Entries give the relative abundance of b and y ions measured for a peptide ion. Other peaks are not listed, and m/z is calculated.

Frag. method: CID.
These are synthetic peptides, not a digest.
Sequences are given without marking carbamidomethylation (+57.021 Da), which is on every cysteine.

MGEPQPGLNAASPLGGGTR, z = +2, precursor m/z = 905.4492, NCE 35
318.11[1] b3 / 447.23[4] y5 / 543.22[15] b5 / 560.32[2] y6 / 585.81[1] y13 2+ / 634.34[23] y14 2+ / 640.28[1] b6 / 657.37[26] y7 / 697.30[3] b7 / 698.37[2] y15 2+ /
744.40[21] y8 / 746.90[100] y16 2+ / 810.38[14] b8 / 811.42[9] y17 2+ / 815.44[13] y9 / 839.93[4] y18 2+ / 886.47[19] y10 / 924.42[3] b9 / 995.46[5] b10 / 1000.52[20] y11 /
1066.50[10] b11 / 1113.60[4] y12 / 1153.53[10] b12 / 1170.62[5] y13 / 1250.58[3] b13 / 1267.68[77] y14 / 1363.67[4] b14 / 1420.69[1] b15 / 1477.71[2] b16 / 1635.78[1] b18

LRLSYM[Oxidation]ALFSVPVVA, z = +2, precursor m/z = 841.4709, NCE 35
270.19[1] b2 / 383.28[2] b3 / 385.24[40] y4 / 426.23[1] b7 2+ / 482.77[3] b8 2+ / 484.31[2] y5 / 556.30[1] b9 2+ / 571.34[5] y6 / 633.37[1] b5 / 649.35[4] b11 2+ /
697.88[3] b12 2+ / 718.41[9] y7 / 747.41[14] b13 2+ / 780.41[5] b6 / 784.93[9] y14 2+ / 796.95[63] b14 2+ / 964.53[10] b8 / 1111.60[18] b9 / 1198.63[6] b10 / 1212.63[1] y11 /
1297.70[100] b11 / 1299.67[3] y12 / 1493.82[1] b13

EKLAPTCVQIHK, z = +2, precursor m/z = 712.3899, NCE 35
258.14[7] b2 / 284.17[3] y2 / 371.23[11] b3 / 397.26[3] y3 / 442.27[21] b4 / 443.23[3] y7 2+ / 491.76[9] y8 2+ / 525.31[3] y4 / 527.28[5] y9 2+ / 583.82[9] y10 2+ /
624.38[2] y5 / 639.34[12] b11 2+ / 640.37[6] b6 / 647.87[5] y11 2+ / 784.41[4] y6 / 885.46[3] y7 / 899.47[2] b8 / 982.51[100] y8 / 1027.52[2] b9 / 1053.55[31] y9 /
1140.61[5] b10 / 1166.64[16] y10 / 1277.67[3] b11

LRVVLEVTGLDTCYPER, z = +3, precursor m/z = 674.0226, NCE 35
270.19[1] b2 / 304.16[2] y2 / 362.66[4] y5 2+ / 401.21[71] y3 / 405.27[7] b7 2+ / 413.18[10] y6 2+ / 455.79[20] b8 2+ / 468.33[3] b4 / 470.70[12] y7 2+ / 484.30[16] b9 2+ /
527.24[18] y8 2+ / 540.84[56] b10 2+ / 555.75[14] y9 2+ / 564.28[55] y4 / 581.41[6] b5 / 598.36[34] b11 2+ / 606.27[19] y10 2+ / 648.88[40] b12 2+ / 655.81[36] y11 2+ / 710.46[17] b6 /
720.33[19] y12 2+ / 724.31[30] y5 / 728.90[52] b13 2+ / 776.87[3] y13 2+ / 809.52[29] b7 / 810.43[100] b14 2+ / 825.36[31] y6 / 826.40[9] y14 2+ / 858.95[6] b15 2+ / 875.94[4] y15 2+ /
910.57[42] b8 / 923.47[24] b16 2+ / 940.38[52] y7 / 953.99[2] y16 2+ / 967.59[28] b9 / 1053.47[9] y8 / 1080.68[12] b10 / 1110.49[12] y9 / 1195.70[4] b11 / 1211.54[2] y10 /
1296.75[1] b12

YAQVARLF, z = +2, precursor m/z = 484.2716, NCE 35
166.09[60] y1 / 235.11[6] b2 / 279.17[8] y2 / 367.22[42] y6 2+ / 401.73[100] b7 2+ / 402.74[23] y7 2+ / 435.27[9] y3 / 462.23[40] b4 / 605.38[2] y5 / 689.37[13] b6 /
802.46[91] b7 / 804.47[34] y7

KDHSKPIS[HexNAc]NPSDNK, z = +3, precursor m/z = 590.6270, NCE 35
244.13[19] b2 / 261.16[52] y2 / 298.66[2] b5 2+ / 347.19[1] b6 2+ / 381.19[8] b3 / 403.73[5] b7 2+ / 463.21[1] y4 / 468.22[6] b4 / 539.26[10] y8 2+ / 548.79[2] b8 2+ /
560.27[19] y5 / 596.32[8] b5 / 654.33[100] b10 2+ / 674.31[2] y6 / 695.35[12] y11 2+ / 755.36[100] b12 2+ / 763.88[35] y12 2+ / 806.45[2] b7 / 812.38[14] b13 2+ / 821.39[73] y13 2+ /
1096.56[1] b8 / 1302.65[4] y10 / 1307.66[15] b10

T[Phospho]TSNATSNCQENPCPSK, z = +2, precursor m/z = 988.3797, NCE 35
331.20[30] y3 / 484.14[2] b4 / 491.23[10] y4 / 555.18[7] b5 / 588.28[100] y5 / 656.23[2] b6 / 702.32[72] y6 / 711.29[3] y12 2+ / 743.26[1] b7 / 746.81[4] y13 2+ /
803.83[36] y14 2+ / 831.37[20] y7 / 847.35[58] y15 2+ / 857.30[3] b8 / 897.87[6] y16 2+ / 959.43[16] y8 / 1017.33[1] b9 / 1119.46[29] y9 / 1145.39[2] b10 / 1233.50[30] y10 /
1274.44[15] b11 / 1320.53[57] y11 / 1388.48[18] b12 / 1421.58[43] y12 / 1492.62[14] y13 / 1606.66[5] y14 / 1645.56[9] b14 / 1829.65[2] b16

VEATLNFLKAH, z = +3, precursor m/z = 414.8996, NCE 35
156.08[1] y1 / 227.11[1] y2 / 229.12[18] b2 / 300.16[2] b3 / 355.21[2] y3 / 365.21[2] y6 2+ / 421.75[3] y7 2+ / 468.29[2] y4 / 472.27[11] y8 2+ / 507.79[100] y9 2+ /
508.79[67] b9 2+ / 572.31[20] y10 2+ / 615.36[1] y5 / 729.40[1] y6

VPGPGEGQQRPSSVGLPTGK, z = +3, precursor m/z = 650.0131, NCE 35
402.23[13] y4 / 503.76[6] b10 2+ / 572.34[3] y6 / 613.85[3] y12 2+ / 706.39[32] y14 2+ / 770.91[6] y15 2+ / 773.90[23] b16 2+ / 799.42[13] y16 2+ / 847.94[32] y17 2+ / 872.95[6] b18 2+ /
876.46[100] y18 2+ / 901.46[3] b19 2+ / 924.98[19] y19 2+ / 942.53[6] y10

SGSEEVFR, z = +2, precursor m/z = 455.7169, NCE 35
145.06[13] b2 / 175.12[22] y1 / 232.09[20] b3 / 322.19[72] y2 / 340.17[2] y5 2+ / 361.14[17] b4 / 383.69[80] y6 2+ / 412.20[4] y7 2+ / 421.26[72] y3 / 490.18[17] b5 /
550.30[100] y4 / 589.25[22] b6 / 679.34[48] y5 / 736.31[11] b7 / 766.37[48] y6 / 823.39[7] y7

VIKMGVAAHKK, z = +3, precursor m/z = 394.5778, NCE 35
147.11[3] y1 / 206.64[2] y3 2+ / 213.16[12] b2 / 242.16[4] y4 2+ / 275.21[2] y2 / 277.67[8] y5 2+ / 314.70[3] b6 2+ / 327.21[2] y6 2+ / 341.25[3] b3 / 350.21[2] b7 2+ /
355.72[5] y7 2+ / 385.73[7] b8 2+ / 412.27[23] y3 / 421.24[28] y8 2+ / 454.26[11] b9 2+ / 472.30[3] b4 / 483.30[11] y4 / 485.29[100] y9 2+ / 518.31[19] b10 2+ / 529.32[3] b5 /
541.83[30] y10 2+ / 554.34[12] y5 / 628.39[5] b6 / 699.42[2] b7 / 710.43[3] y7 / 841.47[6] y8